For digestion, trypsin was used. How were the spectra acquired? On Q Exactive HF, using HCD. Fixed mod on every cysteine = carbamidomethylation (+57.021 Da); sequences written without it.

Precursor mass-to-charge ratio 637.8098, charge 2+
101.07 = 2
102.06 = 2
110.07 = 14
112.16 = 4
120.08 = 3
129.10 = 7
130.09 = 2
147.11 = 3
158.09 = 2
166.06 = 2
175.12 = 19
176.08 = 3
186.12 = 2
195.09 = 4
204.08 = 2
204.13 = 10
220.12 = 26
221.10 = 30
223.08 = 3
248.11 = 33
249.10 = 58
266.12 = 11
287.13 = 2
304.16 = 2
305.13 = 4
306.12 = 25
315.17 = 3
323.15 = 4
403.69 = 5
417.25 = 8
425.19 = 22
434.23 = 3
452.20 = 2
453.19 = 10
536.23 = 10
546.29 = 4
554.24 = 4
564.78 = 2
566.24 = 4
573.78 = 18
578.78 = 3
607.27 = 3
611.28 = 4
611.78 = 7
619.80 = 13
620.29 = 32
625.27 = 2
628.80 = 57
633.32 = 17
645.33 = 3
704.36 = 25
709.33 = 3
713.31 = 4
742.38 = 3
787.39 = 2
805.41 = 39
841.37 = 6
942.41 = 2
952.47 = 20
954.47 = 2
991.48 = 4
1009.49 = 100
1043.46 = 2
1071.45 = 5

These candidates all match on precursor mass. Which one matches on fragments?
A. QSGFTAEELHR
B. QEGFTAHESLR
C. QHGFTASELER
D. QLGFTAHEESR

Select C (QHGFTASELER). How many b and y ions match? 2 for A, 2 for B, 12 for C and 2 for D.

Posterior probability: 0.99
Interpreted peaks: a1 = 101.07 | immonium E = 102.06 | immonium H = 110.07 | immonium F = 120.08 | y1-NH3 = 158.09 | y1 = 175.12 | HG internal = 195.09 | b2-H2O = 248.11 | b2-NH3 = 249.10 | b2 = 266.12 | y2-NH3 = 287.13 | y2 = 304.16 | b3-H2O = 305.13 | b3-NH3 = 306.12 | b3 = 323.15 | y3 = 417.25 | b4-H2O = 452.20 | b4-NH3 = 453.19 | y4 = 546.29 | b5-NH3 = 554.24 | y10-H2O^2+ = 564.78 | y10^2+ = 573.78 | b6-NH3 = 625.27 | parent-H2O^2+ = 628.80 | y5 = 633.32 | y6 = 704.36 | y7-H2O = 787.39 | y7 = 805.41 | y8 = 952.47 | y9-H2O = 991.48 | y9 = 1009.49